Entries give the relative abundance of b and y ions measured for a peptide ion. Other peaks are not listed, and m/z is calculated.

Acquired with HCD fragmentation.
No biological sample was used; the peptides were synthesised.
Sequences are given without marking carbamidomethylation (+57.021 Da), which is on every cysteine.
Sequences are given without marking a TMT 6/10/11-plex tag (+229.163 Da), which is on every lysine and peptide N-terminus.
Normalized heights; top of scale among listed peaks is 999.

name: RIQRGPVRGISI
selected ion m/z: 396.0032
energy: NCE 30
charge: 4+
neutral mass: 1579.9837
m/z,intensità,assegnazione
469.298,999,b6^2
132.102,558,y1
483.970,529,b11^3
219.134,500,y2
346.224,500,b7^3
261.843,382,b4^3
417.265,353,b9^3
313.201,264,b6^3
280.850,206,b5^3
454.960,206,b10^3
193.639,176,b1^2
398.258,147,b8^3
598.367,118,y11^2
741.462,118,y7
541.825,88,y10^2
798.483,59,y8
518.833,29,b7^2

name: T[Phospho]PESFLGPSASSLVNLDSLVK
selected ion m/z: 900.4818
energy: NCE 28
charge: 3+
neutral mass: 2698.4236
m/z,intensità,assegnazione
376.276,999,y1
475.344,959,y2
984.464,739,b6
790.487,699,y5
1017.614,589,y7
1041.486,470,b7
675.460,340,y4
1116.683,260,y8
588.428,230,y3
411.184,210,b1
903.571,190,y6
871.380,150,b5
637.280,80,b3
1316.799,80,y10
858.491,70,y15^2
1682.824,70,b14
1583.756,60,b13
1229.767,50,y9
1296.607,50,b10

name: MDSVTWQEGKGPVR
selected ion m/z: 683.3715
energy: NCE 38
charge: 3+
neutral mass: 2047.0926
m/z,intensità,assegnazione
476.238,999,b2
175.119,989,y1
421.774,819,y6^2
763.386,739,b5
662.338,669,b4
563.270,619,b3
786.938,599,y12^2
361.211,330,b1
937.498,320,b13^2
428.262,310,y4
693.888,300,y10^2
844.452,240,y13^2
842.541,230,y6
643.364,190,y9^2
971.584,180,y7
839.437,150,b11^2
1099.642,150,y8
371.240,140,y3
810.926,140,b10^2
949.465,130,b6
550.325,120,y8^2
486.295,110,y7^2
1285.721,90,y9
1386.769,90,y10
743.422,80,y11^2
1077.524,70,b7
1206.566,70,b8
393.263,30,y5^2
785.519,30,y5
887.964,30,b12^2
274.187,20,y2
1263.588,20,b9

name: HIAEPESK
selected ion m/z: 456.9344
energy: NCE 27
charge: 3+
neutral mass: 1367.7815
m/z,intensità,assegnazione
345.205,999,y4^2
680.393,589,b4
463.308,460,y2
340.700,430,b4^2
689.403,380,y4
367.229,240,b1
551.350,220,b3
276.179,210,b3^2
592.350,190,y3
480.313,160,b2
376.276,130,y1
389.226,130,b5^2
240.660,90,b2^2
453.748,50,b6^2
409.727,20,y5^2
818.446,20,y5
445.245,10,y6^2

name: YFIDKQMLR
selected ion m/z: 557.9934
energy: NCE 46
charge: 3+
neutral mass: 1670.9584
m/z,intensità,assegnazione
175.119,999,y1
768.413,849,b4
540.302,839,b2
393.234,659,b1
563.339,410,b5^2
653.386,300,b3
627.368,290,b6^2
452.784,240,y5^2
749.431,200,b8^2
547.302,140,y4
640.373,140,y8^2
419.243,130,y3
1019.587,110,y6
288.203,100,y2
210.125,90,y3^2
904.560,80,y5
1132.671,70,y7
1279.739,50,y8

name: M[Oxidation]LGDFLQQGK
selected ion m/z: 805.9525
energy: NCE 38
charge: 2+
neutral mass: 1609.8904
m/z,intensità,assegnazione
433.297,999,y2
561.356,709,y3
949.567,679,y6
689.414,559,y4
376.276,460,y1
377.206,420,b1
802.498,320,y5
1121.615,310,y8
662.338,230,b4
1234.699,230,y9
809.406,100,b5
1064.594,100,y7
490.290,80,b2
922.491,80,b6
1050.549,40,b7
547.311,30,b3
1178.608,20,b8

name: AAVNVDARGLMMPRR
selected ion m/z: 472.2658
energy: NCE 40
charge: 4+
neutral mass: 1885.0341
m/z,intensità,assegnazione
363.204,999,y9^3
175.119,659,y1
372.244,649,b2
471.313,350,b3
585.356,310,b4
301.207,260,b1
430.733,180,y7^2
799.451,170,b6
529.285,140,y14^3
428.273,100,y3
544.302,80,y9^2
214.640,60,y3^2
598.851,60,b10^2
664.371,40,b11^2
684.424,40,b5
280.160,30,y4^2
345.681,30,y5^2
402.223,30,y6^2
513.798,30,b8^2
708.372,30,y12^2
331.220,20,y2
505.606,20,y13^3
559.313,20,y4
690.354,20,y5
793.424,20,y14^2
166.114,10,y2^2
401.546,10,y10^3
729.892,10,b12^2
757.906,10,y13^2

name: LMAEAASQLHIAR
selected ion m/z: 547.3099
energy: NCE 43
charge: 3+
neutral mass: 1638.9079
m/z,intensità,assegnazione
674.374,999,b4
496.299,539,y4
745.412,529,b5
545.332,480,b3
474.295,390,b2
609.383,330,y5
359.240,260,y3
343.254,250,b1
175.119,230,y1
248.653,200,y4^2
824.474,200,y7
246.156,190,y2
816.449,180,b6
737.442,120,y6
895.511,80,y8
903.481,70,b7
966.548,40,y9
305.195,30,y5^2
369.224,30,y6^2
1031.539,30,b8
412.741,20,y7^2